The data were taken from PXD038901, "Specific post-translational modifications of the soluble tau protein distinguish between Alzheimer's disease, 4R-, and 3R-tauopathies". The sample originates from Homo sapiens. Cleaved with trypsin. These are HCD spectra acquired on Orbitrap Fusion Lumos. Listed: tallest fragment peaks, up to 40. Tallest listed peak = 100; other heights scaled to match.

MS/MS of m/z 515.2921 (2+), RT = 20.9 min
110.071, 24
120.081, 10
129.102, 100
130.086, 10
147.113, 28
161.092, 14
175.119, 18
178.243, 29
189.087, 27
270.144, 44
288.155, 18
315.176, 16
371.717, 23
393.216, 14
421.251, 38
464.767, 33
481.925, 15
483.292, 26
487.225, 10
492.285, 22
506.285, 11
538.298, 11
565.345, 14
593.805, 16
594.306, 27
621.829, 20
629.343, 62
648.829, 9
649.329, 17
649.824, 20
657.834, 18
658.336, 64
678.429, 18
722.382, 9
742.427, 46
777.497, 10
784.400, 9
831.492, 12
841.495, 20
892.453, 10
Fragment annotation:
110.071 → H immonium
129.102 → y1-H2O
130.086 → y1-NH3
147.113 → y1
161.092 → a2
189.087 → b2
270.144 → b3-H2O
288.155 → b3
315.176 → y5^2
371.717 → y6^2
393.216 → y3
421.251 → y7^2
464.767 → y8^2
483.292 → prec-CH4SO^2
492.285 → y4
506.285 → prec-H2O^2
538.298 → b5
565.345 → y5-CH4SO
629.343 → y5
678.429 → y6-CH4SO
742.427 → y6
777.497 → y7-CH4SO
784.400 → b7
841.495 → y7
Proposed sequence: TSVLHVM[Oxidation]VK [99%]
Modified residues: oxidation on M7 | Error: +0.8 ppm | Bond coverage: 8 of 8 | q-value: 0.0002